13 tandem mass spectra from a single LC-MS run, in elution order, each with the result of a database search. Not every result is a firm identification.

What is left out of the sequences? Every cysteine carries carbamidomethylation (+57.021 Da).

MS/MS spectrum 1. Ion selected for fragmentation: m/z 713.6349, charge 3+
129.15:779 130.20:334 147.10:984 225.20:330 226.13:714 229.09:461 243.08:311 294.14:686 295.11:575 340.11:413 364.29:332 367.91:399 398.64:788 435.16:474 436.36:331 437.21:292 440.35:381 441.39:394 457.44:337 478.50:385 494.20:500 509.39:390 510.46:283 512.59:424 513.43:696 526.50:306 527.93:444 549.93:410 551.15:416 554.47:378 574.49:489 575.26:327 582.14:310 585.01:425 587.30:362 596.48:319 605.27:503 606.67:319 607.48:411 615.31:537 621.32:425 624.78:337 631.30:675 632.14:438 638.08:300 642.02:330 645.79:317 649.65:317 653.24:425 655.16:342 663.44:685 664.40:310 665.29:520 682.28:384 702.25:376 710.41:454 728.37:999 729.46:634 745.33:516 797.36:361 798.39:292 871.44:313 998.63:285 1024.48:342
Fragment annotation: y1 +K 147.10 | y2 +F 294.14 | y4 +AE 494.20 | y5 +H 631.30 | y6 +P 728.37 | y12++ 663.44 | b2 +QN 243.08 | y7-H3PO4 797.36 | y18-H3PO4+++ 638.08
Proposed sequence: QNNNNNNANSGTS[+79.9663]PHAEFK with an M+1 precursor
Certainty: favoured, 80%
Runners-up: QNNNNNNANSGT[+79.9663]SPHAEFK with an M+1 precursor, outside chance, 10%; QNNNNNNANS[+79.9663]GTSPHAEFK with an M+1 precursor, outside chance, 5%
Same sequence; the site is what is uncertain.

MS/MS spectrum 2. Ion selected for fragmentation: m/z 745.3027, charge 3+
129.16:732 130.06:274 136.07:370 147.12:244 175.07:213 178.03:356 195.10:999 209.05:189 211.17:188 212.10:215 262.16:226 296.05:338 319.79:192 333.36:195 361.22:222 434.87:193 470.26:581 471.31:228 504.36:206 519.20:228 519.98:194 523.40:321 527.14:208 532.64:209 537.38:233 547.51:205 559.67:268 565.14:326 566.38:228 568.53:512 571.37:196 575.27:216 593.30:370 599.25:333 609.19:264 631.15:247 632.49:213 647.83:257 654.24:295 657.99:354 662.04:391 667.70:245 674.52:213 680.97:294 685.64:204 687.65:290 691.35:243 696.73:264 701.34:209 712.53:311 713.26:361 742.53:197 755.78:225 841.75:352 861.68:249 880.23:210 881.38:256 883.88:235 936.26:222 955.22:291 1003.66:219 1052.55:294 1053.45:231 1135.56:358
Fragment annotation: y1 +R 175.07 | y2 +S 262.16 | y3 +A 333.36 | y4 +H 470.26 | y5 +E 599.25 | y6 +N 713.26 | y8 +NQ 955.22 | y9 +P 1052.55 | y9++ 527.14 | y12++ +SYT[+79.9663] 742.53 | b2 +GH 195.10 | b3 +T 296.05 | b12++ 696.73 | b17+++ 657.99 | y10-H3PO4++ 568.53 | b6-H3PO4 565.14 | b12-H3PO4++ or y17-H3PO4+++ 647.83 | precursor-H3PO4+++ 712.53 | Y immonium 136.07 | y4 isotope 471.31 | y9 isotope 1053.45
Proposed sequence: GHTS[+79.9663]SISSYT[+79.9663]PNQNEHASR with an M+1 precursor
Certainty: outside chance, 20%
Runners-up: GHTSS[+79.9663]ISSYT[+79.9663]PNQNEHASR with an M+1 precursor, outside chance, 20%; GHTSSIS[+79.9663]SYT[+79.9663]PNQNEHASR with an M+1 precursor, outside chance, 15%; GHTSSISS[+79.9663]YT[+79.9663]PNQNEHASR with an M+1 precursor, outside chance, 5%
Same sequence; the site is what is uncertain.

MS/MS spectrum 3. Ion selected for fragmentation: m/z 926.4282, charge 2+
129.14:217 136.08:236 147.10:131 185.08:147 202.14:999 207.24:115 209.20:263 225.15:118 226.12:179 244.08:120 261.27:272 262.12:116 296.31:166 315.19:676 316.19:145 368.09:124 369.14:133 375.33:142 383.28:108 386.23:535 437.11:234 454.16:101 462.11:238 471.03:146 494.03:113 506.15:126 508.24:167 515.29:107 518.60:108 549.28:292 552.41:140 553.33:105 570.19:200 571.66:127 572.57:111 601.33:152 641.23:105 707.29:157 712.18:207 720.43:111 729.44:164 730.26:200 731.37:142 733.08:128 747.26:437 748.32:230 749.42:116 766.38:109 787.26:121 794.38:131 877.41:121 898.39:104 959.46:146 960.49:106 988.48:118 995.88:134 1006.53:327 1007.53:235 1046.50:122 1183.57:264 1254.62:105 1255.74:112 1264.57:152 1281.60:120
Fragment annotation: y1 +K 147.10 | y2 +N 261.27 | y3 +N 375.33 | y4 +S 462.11 | y5 +S 549.28 | y7 +PT 747.26 | y11 1281.60 | y11++ 641.23 | b2 +SN 202.14 | b3 +I 315.19 | b4 +A 386.23 | b6 +LA 570.19 | b7 +H 707.29 | b8 +S 794.38 | y1-H2O 129.14 | y2-NH3 244.08 | y7-H2O 729.44 | y9-H3PO4 959.46 | y10-H3PO4 1046.50 | y12-H3PO4 1254.62 | b2-NH3 185.08 | b4-H2O 368.09 | b4-NH3 369.14 | b10-H3PO4 1006.53 | b6-H2O or b11-H3PO4++ 552.41 | y11-H3PO4 or b11-H2O 1183.57 | y7 isotope 748.32 | y9-H3PO4 isotope 960.49 | b10-H3PO4 isotope 1007.53
Proposed sequence: SNIALAHSET[+79.9663]PTSSNNK with an M+1 precursor
Certainty: probable, 90%
Runners-up: SNIALAHSETPT[+79.9663]SSNNK with an M+1 precursor, outside chance, 5%
Same sequence; the site is what is uncertain.
Intensity explained: 59%; Order not fixed by the main ion series: S1-N2, L5-A6, E9-T10, P11-T12

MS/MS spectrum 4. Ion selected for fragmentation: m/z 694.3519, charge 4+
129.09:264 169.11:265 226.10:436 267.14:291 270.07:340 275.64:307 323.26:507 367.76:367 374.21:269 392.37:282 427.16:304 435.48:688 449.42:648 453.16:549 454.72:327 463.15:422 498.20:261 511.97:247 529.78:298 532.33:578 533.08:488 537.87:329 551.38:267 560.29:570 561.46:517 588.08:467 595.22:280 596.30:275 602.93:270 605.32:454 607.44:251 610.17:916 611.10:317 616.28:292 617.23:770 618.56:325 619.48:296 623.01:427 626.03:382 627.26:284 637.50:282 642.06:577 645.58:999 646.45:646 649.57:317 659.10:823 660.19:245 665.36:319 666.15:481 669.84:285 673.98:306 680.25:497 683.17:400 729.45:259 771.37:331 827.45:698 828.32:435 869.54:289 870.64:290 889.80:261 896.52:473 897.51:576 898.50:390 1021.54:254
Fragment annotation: y5 617.23 | y7 +PL 827.45 | b4 453.16 | b5++ +P 275.64 | b7++ +PS 367.76 | b8 +Y 897.51 | b8++ 449.42 | b12++ 665.36 | b13++ +Q 729.45 | b15+++ +PP 551.38 | y8-H3PO4 896.52 | b12-H3PO4++ 616.28 | a1 129.09 | a8 869.54 | b9++ or y8++ 498.20 | precursor-H3PO4++++ 669.84 | y7 isotope 828.32 | b8 isotope 898.50
Proposed sequence: RAPKPPSYPS[+79.9663]PAQPPKS[+79.9663]PLLNNTR with an M+1 precursor
Certainty: probable, 95%
Intensity explained: 28%; Order not fixed by the main ion series: R1-K4, P6-S7, P9-A12, K16-S17, P18-L19, L20-R24

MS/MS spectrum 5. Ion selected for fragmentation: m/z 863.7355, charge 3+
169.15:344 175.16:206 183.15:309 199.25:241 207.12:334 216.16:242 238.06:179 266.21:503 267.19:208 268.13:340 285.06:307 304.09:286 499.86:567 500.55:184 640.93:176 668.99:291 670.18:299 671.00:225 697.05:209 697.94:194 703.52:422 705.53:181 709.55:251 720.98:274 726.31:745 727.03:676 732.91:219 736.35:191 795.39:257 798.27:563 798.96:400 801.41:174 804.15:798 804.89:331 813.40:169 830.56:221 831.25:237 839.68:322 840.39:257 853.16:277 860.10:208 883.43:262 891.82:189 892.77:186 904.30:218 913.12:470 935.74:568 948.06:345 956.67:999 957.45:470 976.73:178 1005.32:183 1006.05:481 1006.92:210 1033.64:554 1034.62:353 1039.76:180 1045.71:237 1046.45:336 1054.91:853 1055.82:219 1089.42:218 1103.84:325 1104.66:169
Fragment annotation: y1 +R 175.16 | y2 +E 304.09 | y7 830.56 | y9++ +PA 499.86 | y15++ 853.16 | y19++ 1054.91 | y20++ +P 1103.84 | y20+++ 736.35 | b2 +SQ 216.16 | y12-H3PO4++ 640.93 | y16-H3PO4++ 839.68 | y17-H3PO4++ 913.12 | y18-H3PO4++ 956.67 | b3-H3PO4 285.06 | y15-H3PO4++ or y14++ 804.15 | b7 or y7-NH3 813.40 | b9-H3PO4 or y8-H2O 883.43
Proposed sequence: SQS[+79.9663]PVSFAPTQGRS[+79.9663]PAAIRGEER with an M+1 precursor
Certainty: probable, 95%
Intensity explained: 32%; Order not fixed by the main ion series: S1-Q2, V5-A8, P9-S14, P15-A16, A17-E21

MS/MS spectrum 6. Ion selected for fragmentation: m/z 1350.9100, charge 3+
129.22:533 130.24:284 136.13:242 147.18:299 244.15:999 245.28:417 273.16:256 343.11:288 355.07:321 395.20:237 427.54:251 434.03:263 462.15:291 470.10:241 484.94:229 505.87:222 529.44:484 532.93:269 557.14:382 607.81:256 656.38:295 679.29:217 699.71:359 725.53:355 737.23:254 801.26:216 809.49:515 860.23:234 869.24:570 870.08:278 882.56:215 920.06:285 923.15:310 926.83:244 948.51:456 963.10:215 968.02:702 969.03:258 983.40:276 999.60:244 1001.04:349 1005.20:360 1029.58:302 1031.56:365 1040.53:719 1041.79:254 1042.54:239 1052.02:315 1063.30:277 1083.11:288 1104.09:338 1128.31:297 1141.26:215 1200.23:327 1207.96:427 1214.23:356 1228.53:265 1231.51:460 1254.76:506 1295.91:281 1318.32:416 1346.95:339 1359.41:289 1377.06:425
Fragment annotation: y1 +K 147.18 | y2 +P 244.15 | y3 +V 343.11 | y5 +AD 529.44 | y31+++ 1228.53 | b16++ 983.40 | b17++ +D 1040.53 | b21++ 1254.76 | b23++ +DE 1377.06 | b17-H2O++ 1031.56 | a1 or y1-H2O 129.22 | precursor-H3PO4+++ 1318.32 | Y immonium 136.13
Proposed sequence: RNPELTRGEYYNQDNNDGLEEDESES[+79.9663]EQEADVPK with an M+1 precursor
Certainty: uncertain, 50%
Runners-up: RNPELTRGEYYNQDNNDGLEEDES[+79.9663]ESEQEADVPK with an M+1 precursor, outside chance, 25%
Same sequence; the site is what is uncertain.

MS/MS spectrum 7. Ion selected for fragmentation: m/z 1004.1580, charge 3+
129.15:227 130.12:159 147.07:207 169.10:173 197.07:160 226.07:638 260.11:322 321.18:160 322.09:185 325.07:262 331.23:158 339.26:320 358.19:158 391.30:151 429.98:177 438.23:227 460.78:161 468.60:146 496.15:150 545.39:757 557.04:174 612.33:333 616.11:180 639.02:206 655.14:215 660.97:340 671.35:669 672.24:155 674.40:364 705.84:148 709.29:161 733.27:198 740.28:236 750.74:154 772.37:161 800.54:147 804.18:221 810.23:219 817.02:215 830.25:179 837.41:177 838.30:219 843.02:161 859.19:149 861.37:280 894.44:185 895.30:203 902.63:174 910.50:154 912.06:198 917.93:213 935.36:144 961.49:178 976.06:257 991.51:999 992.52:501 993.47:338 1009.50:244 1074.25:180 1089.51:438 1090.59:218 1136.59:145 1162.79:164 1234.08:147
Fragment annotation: y1 +K 147.07 | y2 +L 260.11 | y3 +A 331.23 | y6 +PNE 671.35 | y7 +S[+79.9663] 838.30 | y8 +P 935.36 | y10 +PG 1089.51 | y10++ 545.39 | b2 +VP 197.07 | b3 +Q 325.07 | b4 +I 438.23 | b13++ 674.40 | b20++ 1009.50 | y8-H3PO4 837.41 | y9-H3PO4 894.44 | y10-H3PO4 991.51 | y15-H3PO4++ 733.27 | a2 169.10 | b7 or y7-H3PO4 740.28 | b18++ or y19-H3PO4++ 910.50 | y6 isotope 672.24 | y10-H3PO4 isotope 992.52 | y10 isotope 1090.59
Proposed sequence: VPQISTNQSHPSAVSTANTPGPS[+79.9663]PNEALK with an M+1 precursor
Certainty: secure, 98%
Intensity explained: 46%; Order not fixed by the main ion series: V1-P2, S5-A13, V14-T19, P24-E26

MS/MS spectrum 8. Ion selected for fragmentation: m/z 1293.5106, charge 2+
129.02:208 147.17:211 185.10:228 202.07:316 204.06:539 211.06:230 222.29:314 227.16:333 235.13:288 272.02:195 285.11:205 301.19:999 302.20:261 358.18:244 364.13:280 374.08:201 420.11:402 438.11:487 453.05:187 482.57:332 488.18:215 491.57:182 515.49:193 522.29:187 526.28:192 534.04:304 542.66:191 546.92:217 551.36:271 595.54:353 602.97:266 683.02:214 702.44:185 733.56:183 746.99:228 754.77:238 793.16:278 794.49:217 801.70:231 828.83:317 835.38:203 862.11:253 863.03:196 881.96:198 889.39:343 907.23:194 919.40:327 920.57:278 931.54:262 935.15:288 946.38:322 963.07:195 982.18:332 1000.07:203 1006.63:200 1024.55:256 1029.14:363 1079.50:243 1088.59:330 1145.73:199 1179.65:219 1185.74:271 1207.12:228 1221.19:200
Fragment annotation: y1 +K 147.17 | y2 +G 204.06 | y3 +P 301.19 | y4 +H 438.11 | y5 +L 551.36 | y9 919.40 | y1-H2O 129.02 | y4-H2O 420.11 | b2-H2O 185.10 | b3-H3PO4 272.02 | b6-NH3 683.02
Proposed sequence: DSS[+79.9663]NSEDSEDEEM[+15.9949]DGPTLLHPGK with an M+1 precursor
Certainty: outside chance, 30%
Runners-up: DSSNSEDS[+79.9663]EDEEM[+15.9949]DGPTLLHPGK with an M+1 precursor, outside chance, 25%; DSSNS[+79.9663]EDSEDEEM[+15.9949]DGPTLLHPGK with an M+1 precursor, outside chance, 20%; DS[+79.9663]SNSEDSEDEEM[+15.9949]DGPTLLHPGK with an M+1 precursor, outside chance, 15%
Same sequence; the site is what is uncertain.

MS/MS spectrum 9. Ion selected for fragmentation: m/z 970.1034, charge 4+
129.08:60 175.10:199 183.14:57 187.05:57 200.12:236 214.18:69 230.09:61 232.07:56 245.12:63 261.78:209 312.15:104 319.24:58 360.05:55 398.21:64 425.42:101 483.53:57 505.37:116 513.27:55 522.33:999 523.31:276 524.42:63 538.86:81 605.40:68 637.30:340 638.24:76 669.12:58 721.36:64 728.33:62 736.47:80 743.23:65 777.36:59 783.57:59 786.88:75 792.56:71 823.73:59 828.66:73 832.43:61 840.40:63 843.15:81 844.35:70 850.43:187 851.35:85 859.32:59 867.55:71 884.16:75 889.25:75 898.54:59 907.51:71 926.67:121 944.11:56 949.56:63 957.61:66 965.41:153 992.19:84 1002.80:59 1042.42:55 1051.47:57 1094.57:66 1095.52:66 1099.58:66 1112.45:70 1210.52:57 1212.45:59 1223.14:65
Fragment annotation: y1 +R 175.10 | y2 +H 312.15 | y4 +PL 522.33 | y4++ 261.78 | y5 +D 637.30 | y5++ 319.24 | y6 +V 736.47 | y7 +N 850.43 | y8 +D 965.41 | y9 +E 1094.57 | y10++ +D 605.40 | y13++ +NDD 777.36 | b3 +SGS 232.07 | b8 859.32 | y4-NH3 505.37 | y7-H2O 832.43 | y15-H3PO4++ 840.40 | y17-H3PO4++ 926.67 | y18-H3PO4++ 992.19 | y3 or y7++ 425.42 | y4 isotope 523.31 | y5 isotope 638.24 | y7 isotope 851.35
Proposed sequence: SGST[+79.9663]TDDDKGS[+79.9663]DKEDVMGDGS[+79.9663]NDDDEDNVDPLHR
Certainty: outside chance, 25%
Runners-up: SGSTT[+79.9663]DDDKGS[+79.9663]DKEDVMGDGS[+79.9663]NDDDEDNVDPLHR, outside chance, 20%; SGS[+79.9663]TTDDDKGS[+79.9663]DKEDVMGDGS[+79.9663]NDDDEDNVDPLHR, outside chance, 10%; S[+79.9663]GSTTDDDKGS[+79.9663]DKEDVMGDGS[+79.9663]NDDDEDNVDPLHR, outside chance, 10%
Same sequence; the site is what is uncertain.

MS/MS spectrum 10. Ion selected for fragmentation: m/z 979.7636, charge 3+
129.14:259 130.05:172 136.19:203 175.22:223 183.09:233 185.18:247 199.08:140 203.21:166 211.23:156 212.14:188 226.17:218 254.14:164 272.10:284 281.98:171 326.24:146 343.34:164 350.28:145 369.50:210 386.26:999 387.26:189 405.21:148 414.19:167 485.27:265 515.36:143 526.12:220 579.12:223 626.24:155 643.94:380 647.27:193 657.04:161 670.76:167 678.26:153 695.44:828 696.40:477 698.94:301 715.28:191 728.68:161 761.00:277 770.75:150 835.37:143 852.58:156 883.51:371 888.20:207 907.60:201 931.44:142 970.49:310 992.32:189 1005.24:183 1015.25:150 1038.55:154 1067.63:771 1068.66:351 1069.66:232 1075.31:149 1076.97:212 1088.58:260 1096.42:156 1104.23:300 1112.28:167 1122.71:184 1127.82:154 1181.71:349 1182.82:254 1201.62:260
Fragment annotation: y1 +R 175.22 | y3 +PN 386.26 | y4 +V 485.27 | y6 +PI 695.44 | y8 +ST 883.51 | y9 +S 970.49 | y10 +P 1067.63 | y11 +N 1181.71 | b2 +TT 203.21 | b5-H2O 414.19 | Y immonium 136.19 | y3 isotope 387.26 | y6 isotope 696.40 | y10 isotope 1068.66 | y11 isotope 1182.82
Proposed sequence: TTSAAEYS[+79.9663]DDYEDVQNPSSTPIVPNR with an M+1 precursor
Certainty: outside chance, 30%
Runners-up: TTS[+79.9663]AAEYSDDYEDVQNPSSTPIVPNR with an M+1 precursor, outside chance, 20%; TTSAAEY[+79.9663]SDDYEDVQNPSSTPIVPNR with an M+1 precursor, outside chance, 20%; TTSAAEYSDDY[+79.9663]EDVQNPSSTPIVPNR with an M+1 precursor, outside chance, 10%
Same sequence; the site is what is uncertain.

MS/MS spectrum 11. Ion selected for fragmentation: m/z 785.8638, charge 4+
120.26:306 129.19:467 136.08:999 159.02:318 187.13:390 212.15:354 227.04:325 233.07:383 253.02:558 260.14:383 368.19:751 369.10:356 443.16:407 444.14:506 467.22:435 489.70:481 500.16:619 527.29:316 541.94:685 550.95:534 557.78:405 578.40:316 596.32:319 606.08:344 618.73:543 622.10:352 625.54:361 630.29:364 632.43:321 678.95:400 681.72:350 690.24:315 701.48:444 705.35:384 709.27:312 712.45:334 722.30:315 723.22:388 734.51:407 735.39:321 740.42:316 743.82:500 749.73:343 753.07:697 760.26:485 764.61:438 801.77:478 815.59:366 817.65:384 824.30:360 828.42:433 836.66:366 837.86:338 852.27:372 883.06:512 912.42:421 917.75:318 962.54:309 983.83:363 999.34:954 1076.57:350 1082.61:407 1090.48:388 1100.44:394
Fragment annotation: y2 +LK 260.14 | y6 630.29 | y7 +A 701.48 | y8 +N 815.59 | y9 +F 962.54 | y10 +N 1076.57 | b2 +DH 253.02 | b3 +D 368.19 | b4 +V 467.22 | b5 +E 596.32 | b6 +L 709.27 | b11-H3PO4++ 632.43 | Y immonium 136.08
Proposed sequence: DHDVELET[+79.9663]REGPSSGYNPNFNAADAILK with an M+1 precursor
Certainty: outside chance, 35%
Runners-up: DHDVELETREGPSSGY[+79.9663]NPNFNAADAILK with an M+1 precursor, outside chance, 25%; DHDVELETREGPS[+79.9663]SGYNPNFNAADAILK with an M+1 precursor, outside chance, 20%; DHDVELETREGPSS[+79.9663]GYNPNFNAADAILK with an M+1 precursor, outside chance, 15%
Same sequence; the site is what is uncertain.

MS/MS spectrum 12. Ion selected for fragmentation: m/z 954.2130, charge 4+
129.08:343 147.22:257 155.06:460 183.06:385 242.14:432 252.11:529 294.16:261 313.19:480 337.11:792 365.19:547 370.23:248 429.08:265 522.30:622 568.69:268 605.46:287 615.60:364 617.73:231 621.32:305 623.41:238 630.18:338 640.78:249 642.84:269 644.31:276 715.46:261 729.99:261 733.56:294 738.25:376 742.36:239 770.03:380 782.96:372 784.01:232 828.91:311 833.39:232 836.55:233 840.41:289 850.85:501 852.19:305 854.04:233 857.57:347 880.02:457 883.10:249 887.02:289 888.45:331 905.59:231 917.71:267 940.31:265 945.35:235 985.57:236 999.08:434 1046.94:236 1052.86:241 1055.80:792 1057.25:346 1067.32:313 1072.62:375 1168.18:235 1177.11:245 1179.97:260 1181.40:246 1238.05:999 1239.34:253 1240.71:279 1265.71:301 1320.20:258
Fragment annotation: y1 +K 147.22 | y2 +F 294.16 | y4 +PM 522.30 | y5 +T 623.41 | y6 +D 738.25 | y9 +SQN 1067.32 | y19++ 1055.80 | y23++ 1238.05 | b2 +IQ 242.14 | b3 +A 313.19 | b4 +G 370.23 | b12 1240.71 | y1-H2O 129.08 | y19-NH3++ or y19-H2O++ 1046.94
Proposed sequence: IQAGQLGLDDNDVPGPLPDTDSKPSSQSQNDTPMFK with an M+1 precursor
Certainty: probable, 90%
Intensity explained: 27%; Order not fixed by the main ion series: I1-Q2, Q5-D12, P14-L17, P18-Q27, S28-N30, P33-M34

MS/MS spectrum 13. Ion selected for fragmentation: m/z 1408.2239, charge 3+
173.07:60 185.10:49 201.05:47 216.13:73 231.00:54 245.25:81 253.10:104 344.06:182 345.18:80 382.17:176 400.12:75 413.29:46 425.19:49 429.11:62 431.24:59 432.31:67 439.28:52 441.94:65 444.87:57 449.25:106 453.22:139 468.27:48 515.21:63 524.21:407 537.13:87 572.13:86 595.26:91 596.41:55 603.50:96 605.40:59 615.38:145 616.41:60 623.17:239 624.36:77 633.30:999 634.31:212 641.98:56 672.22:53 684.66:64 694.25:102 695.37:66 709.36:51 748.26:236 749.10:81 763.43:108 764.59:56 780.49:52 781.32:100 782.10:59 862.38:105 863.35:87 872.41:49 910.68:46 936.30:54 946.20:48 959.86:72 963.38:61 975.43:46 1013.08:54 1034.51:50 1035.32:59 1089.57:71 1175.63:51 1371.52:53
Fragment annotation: y4 449.25 | y6 +PS 633.30 | y7 +D 748.26 | y9 +NL 975.43 | y11 +AE 1175.63 | b2 +DH 253.10 | b3 +E 382.17 | b4 +A 453.22 | b5 +A 524.21 | b6 +V 623.17 | b7 +A 694.25 | b8 +S 781.32 | y2-H2O 216.13 | y6-H2O 615.38 | y15-H3PO4++ 780.49 | b9-H2O 862.38 | b10-H3PO4 963.38 | b11-H3PO4 1034.51 | a4 425.19 | a6 595.26 | y6-H2O isotope 616.41 | b6 isotope 624.36 | y6 isotope 634.31 | y7 isotope 749.10
Proposed sequence: DHEAAVASVT[+79.9663]AADNDDPMDIDDTDADT[+79.9663]DAENLDPSSQSK with an M+1 precursor
Certainty: uncertain, 45%
Runners-up: DHEAAVASVT[+79.9663]AADNDDPMDIDDT[+79.9663]DADTDAENLDPSSQSK with an M+1 precursor, outside chance, 20%; DHEAAVASVTAADNDDPMDIDDT[+79.9663]DADT[+79.9663]DAENLDPSSQSK with an M+1 precursor, outside chance, 10%; DHEAAVAS[+79.9663]VTAADNDDPMDIDDTDADT[+79.9663]DAENLDPSSQSK with an M+1 precursor, outside chance, 10%
Same sequence; the site is what is uncertain.

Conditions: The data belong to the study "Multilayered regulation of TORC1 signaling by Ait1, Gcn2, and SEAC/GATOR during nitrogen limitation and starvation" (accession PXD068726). Sample source (organism): Saccharomyces cerevisiae. The sample was digested using trypsin. The mass spectrometer was Orbitrap Fusion Lumos. MS2 resolution: low (0.5 m/z tolerance).